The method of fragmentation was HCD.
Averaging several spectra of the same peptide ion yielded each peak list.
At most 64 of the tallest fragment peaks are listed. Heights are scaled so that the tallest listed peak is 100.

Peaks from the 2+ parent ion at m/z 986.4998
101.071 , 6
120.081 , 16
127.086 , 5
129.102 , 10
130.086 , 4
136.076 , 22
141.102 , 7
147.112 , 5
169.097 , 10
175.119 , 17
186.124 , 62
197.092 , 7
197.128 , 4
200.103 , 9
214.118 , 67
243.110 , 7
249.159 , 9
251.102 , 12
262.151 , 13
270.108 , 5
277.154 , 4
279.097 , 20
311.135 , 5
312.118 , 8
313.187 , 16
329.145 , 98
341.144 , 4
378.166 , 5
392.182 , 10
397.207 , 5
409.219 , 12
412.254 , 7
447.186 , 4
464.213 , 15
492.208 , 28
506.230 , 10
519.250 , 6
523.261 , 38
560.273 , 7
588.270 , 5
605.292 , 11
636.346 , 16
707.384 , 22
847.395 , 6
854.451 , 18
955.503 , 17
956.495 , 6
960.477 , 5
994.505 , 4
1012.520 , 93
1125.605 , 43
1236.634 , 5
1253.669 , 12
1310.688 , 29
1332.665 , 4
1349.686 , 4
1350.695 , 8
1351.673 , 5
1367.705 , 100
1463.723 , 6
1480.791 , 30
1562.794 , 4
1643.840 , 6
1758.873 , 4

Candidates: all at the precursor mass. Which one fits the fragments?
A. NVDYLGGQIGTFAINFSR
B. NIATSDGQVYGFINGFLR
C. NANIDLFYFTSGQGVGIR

NVDYLGGQIGTFAINFSR, listed as A. Matched b and y ions by option: 22 for A, 1 for B and 1 for C.

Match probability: 99%
Assigned peaks: 1367.705: y(13), 329.145: b(3), 1012.520: y(9), 214.118: b(2), 186.124: a(2), 1125.605: y(10), 523.261: y(4), 1480.791: y(14), 1310.688: y(12), 492.208: b(4), 707.384: y(6), 136.076: imm Y, 279.097: internal DY, 854.451: y(7), 175.119: y(1), 955.503: y(8), 636.346: y(5), 120.081: imm F, 464.213: a(4), 262.151: y(2), 251.102: internal DY-CO, 409.219: y(3), 1253.669: y(11), 605.292: b(5), 506.230: y(4)-NH3, 392.182: internal DYL, 249.159: internal YL-CO, 312.118: b(3)-NH3, 243.110: internal GGQ, 197.092: b(2)-NH3, 956.495: y(8) iso1, 847.395: b(8), 1643.840: y(15), 101.071: imm Q, 311.135: b(3)-H2O, 378.166: internal VDY, 1236.634: y(11)-NH3, 960.477: b(9), 588.270: b(5)-NH3, 994.505: y(9)-H2O, 277.154: internal YL, 1758.873: y(16), 1349.686: y(13)-H2O